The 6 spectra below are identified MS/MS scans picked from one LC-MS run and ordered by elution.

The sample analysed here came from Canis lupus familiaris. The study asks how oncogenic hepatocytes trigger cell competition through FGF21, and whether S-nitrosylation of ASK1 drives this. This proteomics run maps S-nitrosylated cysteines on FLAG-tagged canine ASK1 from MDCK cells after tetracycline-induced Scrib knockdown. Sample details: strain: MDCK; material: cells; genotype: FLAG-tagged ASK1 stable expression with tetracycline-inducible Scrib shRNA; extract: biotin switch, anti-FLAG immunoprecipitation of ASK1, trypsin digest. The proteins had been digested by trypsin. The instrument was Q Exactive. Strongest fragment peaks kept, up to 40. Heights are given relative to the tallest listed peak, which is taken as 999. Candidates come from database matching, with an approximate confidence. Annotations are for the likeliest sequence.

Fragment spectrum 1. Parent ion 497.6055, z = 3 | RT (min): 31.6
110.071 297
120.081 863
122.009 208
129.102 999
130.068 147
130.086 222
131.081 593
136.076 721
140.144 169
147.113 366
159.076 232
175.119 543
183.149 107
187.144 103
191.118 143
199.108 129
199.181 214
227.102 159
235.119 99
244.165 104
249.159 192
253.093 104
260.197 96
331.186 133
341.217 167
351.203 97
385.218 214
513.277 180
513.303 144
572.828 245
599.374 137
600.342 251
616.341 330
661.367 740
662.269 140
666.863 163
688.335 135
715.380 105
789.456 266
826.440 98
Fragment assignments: y1 at 175.119, y5 at 661.367, y5^2 at 331.186, y6 at 789.456, y11^2 at 572.828, y12^2 at 616.341, y13^2 at 666.863, b2 at 159.076, a2 at 131.081, imm F at 120.081
Plausible peptides:
1) SATSGGAGIKPFLER: fairly confident

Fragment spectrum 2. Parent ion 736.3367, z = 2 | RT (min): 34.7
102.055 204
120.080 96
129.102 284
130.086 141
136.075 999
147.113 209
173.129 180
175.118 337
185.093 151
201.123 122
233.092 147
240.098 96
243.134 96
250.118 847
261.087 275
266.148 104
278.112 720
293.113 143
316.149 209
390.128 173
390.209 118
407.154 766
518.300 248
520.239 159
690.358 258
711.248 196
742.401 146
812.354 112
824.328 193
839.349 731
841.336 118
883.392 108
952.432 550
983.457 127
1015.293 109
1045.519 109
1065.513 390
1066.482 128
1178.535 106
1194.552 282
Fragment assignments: y1 at 147.113, y4 at 518.300, y6 at 690.358, y8 at 952.432, y9 at 1065.513, y10 at 1194.552, b2 at 278.112, b3 at 407.154, b4 at 520.239, b7 at 839.349, y1-H2O at 129.102, y1-NH3 at 130.086, b2-NH3 at 261.087, b3-NH3 at 390.128, a2 at 250.118, internal EL at 243.134, internal YE at 293.113, imm E at 102.055, imm Y at 136.075
Plausible peptides:
1) NYELLC[+45.9877]GDNTRK: fairly confident

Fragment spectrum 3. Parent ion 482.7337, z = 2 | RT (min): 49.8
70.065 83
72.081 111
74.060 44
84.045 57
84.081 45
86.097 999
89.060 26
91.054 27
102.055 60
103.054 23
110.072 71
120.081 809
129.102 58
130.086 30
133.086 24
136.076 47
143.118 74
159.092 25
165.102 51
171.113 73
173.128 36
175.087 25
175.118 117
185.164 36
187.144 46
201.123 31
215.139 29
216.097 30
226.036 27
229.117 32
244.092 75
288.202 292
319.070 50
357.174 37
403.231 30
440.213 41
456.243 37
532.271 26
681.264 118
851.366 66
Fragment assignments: y1 at 175.118, y2 at 288.202, y3 at 403.231, y4 at 532.271, y5 at 681.264, y7 at 851.366, b2 at 171.113, a2 at 143.118, internal DL-CO at 201.123, internal DL at 229.117, imm E-H2O at 84.045, imm L/I at 86.097, imm E at 102.055
Plausible peptides:
1) LGLC[+45.9877]EDLR: fairly confident

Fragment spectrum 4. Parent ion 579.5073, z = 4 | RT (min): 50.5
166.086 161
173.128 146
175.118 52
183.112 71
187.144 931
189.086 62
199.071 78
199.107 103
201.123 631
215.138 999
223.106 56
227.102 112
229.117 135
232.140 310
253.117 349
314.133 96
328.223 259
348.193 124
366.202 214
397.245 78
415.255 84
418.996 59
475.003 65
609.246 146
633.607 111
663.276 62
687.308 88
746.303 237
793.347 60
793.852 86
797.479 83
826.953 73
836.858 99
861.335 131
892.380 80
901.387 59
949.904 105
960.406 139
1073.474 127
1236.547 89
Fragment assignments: y1 at 175.118, y2 at 232.140, y5 at 609.246, y6 at 746.303, y7 at 861.335, y8 at 960.406, y9 at 1073.474, y10 at 1236.547, y11^2 at 687.308, y13^2 at 793.347, y14^2 at 836.858, y15^2 at 901.387, y16^2 at 949.904, y16^3 at 633.607, b2 at 229.117, y15-H2O^2 at 892.380, a2 at 201.123, internal SPE at 314.133, internal PESPDH at 663.276, y13^2 isotope at 793.852
Plausible peptides:
1) IDTSPESPDHYLVDHC[+45.9877]IDGR: fairly confident

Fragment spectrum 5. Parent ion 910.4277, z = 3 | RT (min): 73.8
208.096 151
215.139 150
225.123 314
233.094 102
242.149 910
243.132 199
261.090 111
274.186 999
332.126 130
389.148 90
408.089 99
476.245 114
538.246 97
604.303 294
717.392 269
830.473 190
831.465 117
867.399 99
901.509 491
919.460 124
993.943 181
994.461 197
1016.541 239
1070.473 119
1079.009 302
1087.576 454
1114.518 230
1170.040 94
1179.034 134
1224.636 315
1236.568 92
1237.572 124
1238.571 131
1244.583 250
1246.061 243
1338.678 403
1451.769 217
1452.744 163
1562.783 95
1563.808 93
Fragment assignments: y2 at 274.186, y4 at 476.245, y5 at 604.303, y6 at 717.392, y7 at 830.473, y8 at 901.509, y9 at 1016.541, y10 at 1087.576, y11 at 1224.636, y12 at 1338.678, y13 at 1451.769, y16^2 at 919.460, y17^2 at 993.943, y19^2 at 1079.009, y20^2 at 1114.518, y21^2 at 1179.034, y22^2 at 1244.583, b2 at 242.149, y14-NH3 at 1562.783, y19-NH3^2 at 1070.473, y21-H2O^2 at 1170.040, b2-NH3 at 225.123, internal ME-CO at 233.094, internal ME at 261.090, internal MEA at 332.126, internal QME at 389.148, internal C[+45.9877]EE at 408.089
Plausible peptides:
1) LQMEAGLC[+45.9877]EEQLNHADALLQSDVR: fairly confident

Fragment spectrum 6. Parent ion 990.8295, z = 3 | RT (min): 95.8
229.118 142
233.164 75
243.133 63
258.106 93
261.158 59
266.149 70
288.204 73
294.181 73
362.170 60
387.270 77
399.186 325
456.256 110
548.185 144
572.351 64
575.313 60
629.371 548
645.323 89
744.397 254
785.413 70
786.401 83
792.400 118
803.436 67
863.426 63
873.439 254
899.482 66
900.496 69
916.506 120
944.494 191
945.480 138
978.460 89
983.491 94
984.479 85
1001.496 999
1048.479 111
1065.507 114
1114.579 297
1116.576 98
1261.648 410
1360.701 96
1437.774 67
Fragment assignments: y2 at 288.204, y3 at 387.270, y5 at 572.351, y6 at 629.371, y7 at 744.397, y8 at 873.439, y10 at 1001.496, y11 at 1114.579, y12 at 1261.648, b2 at 229.118, b7 at 803.436, b8 at 916.506, b9 at 1065.507, y10-H2O at 983.491, y10-NH3 at 984.479, b7-H2O at 785.413, b7-NH3 at 786.401, b8-NH3 at 899.482, b9-NH3 at 1048.479, internal IF-CO at 233.164, internal GAE at 258.106, internal IF at 261.158, internal VDF at 362.170, internal PSVD at 399.186, internal PSVDFV at 645.323
Plausible peptides:
1) EVIFNSLLC[+45.9877]PSVDFVFLGAEDGGQVLR: fairly confident